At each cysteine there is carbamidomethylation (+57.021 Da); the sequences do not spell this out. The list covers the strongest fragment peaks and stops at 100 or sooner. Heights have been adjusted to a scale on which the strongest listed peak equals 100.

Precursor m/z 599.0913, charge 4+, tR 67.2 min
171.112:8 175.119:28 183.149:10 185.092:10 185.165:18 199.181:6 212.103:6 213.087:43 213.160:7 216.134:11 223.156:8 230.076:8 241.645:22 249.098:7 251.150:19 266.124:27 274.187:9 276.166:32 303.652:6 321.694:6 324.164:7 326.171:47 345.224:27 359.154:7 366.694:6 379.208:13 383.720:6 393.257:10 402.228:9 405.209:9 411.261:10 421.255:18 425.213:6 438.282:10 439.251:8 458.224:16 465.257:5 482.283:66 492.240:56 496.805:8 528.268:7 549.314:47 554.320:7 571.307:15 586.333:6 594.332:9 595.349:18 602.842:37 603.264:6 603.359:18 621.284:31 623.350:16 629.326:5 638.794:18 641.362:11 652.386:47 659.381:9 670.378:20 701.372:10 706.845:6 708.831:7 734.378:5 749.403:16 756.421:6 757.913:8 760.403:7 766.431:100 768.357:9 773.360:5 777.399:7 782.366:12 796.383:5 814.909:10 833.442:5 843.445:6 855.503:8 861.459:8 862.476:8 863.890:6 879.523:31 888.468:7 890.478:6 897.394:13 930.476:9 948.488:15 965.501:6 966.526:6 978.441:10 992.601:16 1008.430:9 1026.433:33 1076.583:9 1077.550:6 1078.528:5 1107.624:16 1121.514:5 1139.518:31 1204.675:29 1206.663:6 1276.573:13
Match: GLIHQPNTSKLPDLINGIHAVR
Assignment confidence: 0.99
Also possible: none found
Chemical formula: C106H177N33O30; Precursor mass error: +0.9 ppm; Cleavages seen: 17 of 21; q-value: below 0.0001; Source protein: Phospho-2-dehydro-3-deoxyheptonate aldolase (IGS65_009270, A0AAX1K274); Location: 100-121; Residues whose order the peaks leave open: G1-L2, I3-H4, P6-N7, G17-I18
Explained peaks: 766.431 (y7), 482.283 (y4), 326.171 (internal LPD), 549.314 (b5), 652.386 (y6), 213.087 (internal PD), 602.842 (y11²⁺), 879.523 (y8), 1204.675 (y11), 175.119 (y1), 266.124 (internal HQ), 345.224 (y3), 241.645 (y4²⁺), 251.150 (internal IH), 421.255 (b4), 992.601 (y9), 1107.624 (y10), 749.403 (y7-NH3), 948.488 (b9), 379.208 (internal IHQ), 641.362 (internal PNTSKL), 216.134 (internal SK), 701.372 (b13²⁺), 185.092 (internal PD-CO), 402.228 (y11³⁺), 594.332 (y11-NH3²⁺), 1076.583 (b10), 274.187 (y2), 930.476 (b9-H2O), 659.381 (y12²⁺), 861.459 (b8), 757.913 (b14²⁺), 439.251 (internal LPDL), 171.112 (b2), 496.805 (y9²⁺), 223.156 (internal IH-CO), 760.403 (b7), 554.320 (y10²⁺), 383.720 (y7²⁺), 843.445 (b8-H2O), 586.333 (b11-H2O²⁺), 212.103 (internal PN), 465.257 (y4-NH3)
Likely co-fragmented peptide: LVKDDVYTSVHLEEFESETR/4 at m/z 599.80, with 213.160 (b2), 276.166 (y2), 405.209 (y3), 492.240 (y4), 571.307 (b5), 621.284 (y5), 670.378 (b6), 833.442 (b7), 897.394 (y7), 1026.433 (y8), 1139.518 (y9), 1276.573 (y10)

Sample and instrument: Biological source: Streptococcus mutans serotype C. Experimental condition: material: cytoplasmic membrane; medium: Terleckyj defined medium; genotype: wild type. Enzymatic digestion was performed using trypsin. Spectrometer: Q Exactive HF.